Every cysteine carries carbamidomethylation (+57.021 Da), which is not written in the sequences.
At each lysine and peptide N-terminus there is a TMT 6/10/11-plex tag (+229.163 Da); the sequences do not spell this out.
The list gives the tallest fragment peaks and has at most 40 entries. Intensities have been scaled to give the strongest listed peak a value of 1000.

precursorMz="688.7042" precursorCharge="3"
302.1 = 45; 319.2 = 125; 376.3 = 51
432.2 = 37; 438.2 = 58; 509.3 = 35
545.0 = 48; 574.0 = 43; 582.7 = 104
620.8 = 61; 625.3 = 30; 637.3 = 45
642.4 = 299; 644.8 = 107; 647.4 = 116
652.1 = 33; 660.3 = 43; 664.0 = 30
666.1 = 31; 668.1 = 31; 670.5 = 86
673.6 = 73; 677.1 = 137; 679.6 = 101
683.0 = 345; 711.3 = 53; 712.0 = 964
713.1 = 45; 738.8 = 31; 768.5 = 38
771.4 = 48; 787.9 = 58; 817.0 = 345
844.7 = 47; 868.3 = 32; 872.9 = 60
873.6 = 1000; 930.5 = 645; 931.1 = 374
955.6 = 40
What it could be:
* EATEKEFEPLLNW: 99%
Modifications: only the fixed ones | Formula: C90[13C]8H148N18[15N]2O28 | Calculated mass: 2063.0981 Da | Precursor error: -3.5 ppm | Backbone bonds with an ion: 7 of 12 | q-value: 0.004 | Organism: Rattus norvegicus | Observed mass: 2063.091 Da | Order not shown by the fragments: E1-E4, K5-E6, P9-L10
Assigned peaks: y2-NH3+ at 302.1; y2+ at 319.2; y3+ at 432.2; b6++ at 574.0; y5-NH3+ at 625.3; y5+ at 642.4; b7++ at 647.4; b4+ at 660.3; prec-H2O+++ at 683.0; b8++ at 712.0; y6+ at 771.4; b10++ at 817.0; b11++ at 873.6; b12++ at 930.5

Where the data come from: Source species: Rattus norvegicus. Liver homogenised, or plasma depleted of six abundant proteins; SDS denaturation, TCEP/iodoacetamide, acetone precipitation, trypsin/LysC digest, TMT labelling, high-pH reversed-phase fractionation into 8 fractions; nanoLC C18 75 cm, Orbitrap Fusion Lumos SPS-MS3. The sample: strain: Han Wistar (RjHan:WI); time: 12 weeks on diet; diet: CDAA and CSAA animals mixed in one TMT plex. Digestion enzyme: trypsin. The instrument in this experiment was Orbitrap Fusion Lumos; ions were fragmented by CID. Fragment tolerance: 0.5 m/z.